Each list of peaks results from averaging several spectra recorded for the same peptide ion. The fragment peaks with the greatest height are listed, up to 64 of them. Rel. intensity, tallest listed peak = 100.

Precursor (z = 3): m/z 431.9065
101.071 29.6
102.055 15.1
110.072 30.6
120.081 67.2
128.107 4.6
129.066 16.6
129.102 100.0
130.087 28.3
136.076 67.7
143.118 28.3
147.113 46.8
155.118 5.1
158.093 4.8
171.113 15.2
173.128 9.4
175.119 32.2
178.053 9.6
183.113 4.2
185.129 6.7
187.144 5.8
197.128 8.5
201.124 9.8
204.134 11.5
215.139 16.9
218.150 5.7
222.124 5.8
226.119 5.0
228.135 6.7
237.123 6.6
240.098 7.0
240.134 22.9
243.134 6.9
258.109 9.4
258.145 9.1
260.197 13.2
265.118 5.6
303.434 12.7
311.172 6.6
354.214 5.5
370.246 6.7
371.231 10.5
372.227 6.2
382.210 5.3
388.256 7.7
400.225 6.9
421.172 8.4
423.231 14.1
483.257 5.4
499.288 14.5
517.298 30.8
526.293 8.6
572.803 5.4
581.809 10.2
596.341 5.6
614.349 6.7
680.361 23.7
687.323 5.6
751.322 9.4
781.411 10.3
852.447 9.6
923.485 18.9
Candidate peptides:
  LEKAATYEQIK [very strong]
Mods: none | Intensity explained: 55% | Backbone bonds with an ion: 9 of 10
Fragment matches:
147.113	y1
260.197	y2
388.256	y3
517.298	y4
680.361	y5
781.411	y6
852.447	y7
923.485	y8
526.293	y9^2
243.134	b2
371.231	b3
614.349	b6
129.102	y1-H2O
130.087	y1-NH3
370.246	y3-H2O
499.288	y4-H2O
581.809	y10-H2O^2
596.341	b6-H2O
215.139	a2
372.227	int. KAAT
400.225	int. EKAA
421.172	int. YEQ
101.071	Imm-Q
102.055	Imm-E
136.076	Imm-Y

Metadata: Taxonomy: Escherichia coli. Which fragmentation method? HCD.